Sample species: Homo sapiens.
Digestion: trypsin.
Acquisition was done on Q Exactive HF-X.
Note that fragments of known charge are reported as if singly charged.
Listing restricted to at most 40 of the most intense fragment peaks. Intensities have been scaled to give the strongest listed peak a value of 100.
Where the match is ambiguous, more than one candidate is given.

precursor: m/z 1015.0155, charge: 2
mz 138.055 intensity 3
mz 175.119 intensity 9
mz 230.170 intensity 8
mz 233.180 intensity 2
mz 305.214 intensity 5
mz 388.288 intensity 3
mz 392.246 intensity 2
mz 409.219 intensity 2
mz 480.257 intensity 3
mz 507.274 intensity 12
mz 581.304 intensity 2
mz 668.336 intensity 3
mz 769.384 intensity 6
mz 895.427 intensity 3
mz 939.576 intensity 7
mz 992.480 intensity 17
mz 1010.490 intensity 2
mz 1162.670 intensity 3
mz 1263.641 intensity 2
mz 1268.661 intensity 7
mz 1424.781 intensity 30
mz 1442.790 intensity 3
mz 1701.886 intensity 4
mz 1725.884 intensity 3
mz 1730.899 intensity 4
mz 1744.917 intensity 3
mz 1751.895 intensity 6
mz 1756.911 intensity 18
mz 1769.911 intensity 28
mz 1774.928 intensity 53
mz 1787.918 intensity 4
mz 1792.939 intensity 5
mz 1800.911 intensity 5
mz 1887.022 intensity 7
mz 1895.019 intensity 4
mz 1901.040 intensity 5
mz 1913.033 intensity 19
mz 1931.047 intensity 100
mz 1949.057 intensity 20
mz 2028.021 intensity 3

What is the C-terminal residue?
Residue: arginine (R).

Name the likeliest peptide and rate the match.
1. [+304.2071]-SDK[+304.2071]PGS[+79.9663]TSTASFR | 0.98

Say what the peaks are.
y1 at 175.119, tag ion at 305.214, b1 at 392.246, y3 at 409.219, y4 at 480.257, b2 at 507.274, y5 at 581.304, y6 at 668.336, y7 at 769.384, y9-H3PO4 at 895.427, b3 at 939.576, y10-H3PO4 at 992.480, b6-H3PO4 at 1162.670, y11-H3PO4 at 1424.781

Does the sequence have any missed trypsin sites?
Count: 0.

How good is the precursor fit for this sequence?
Theoretical m/z = 1015.0160, thus error = -0.5 ppm.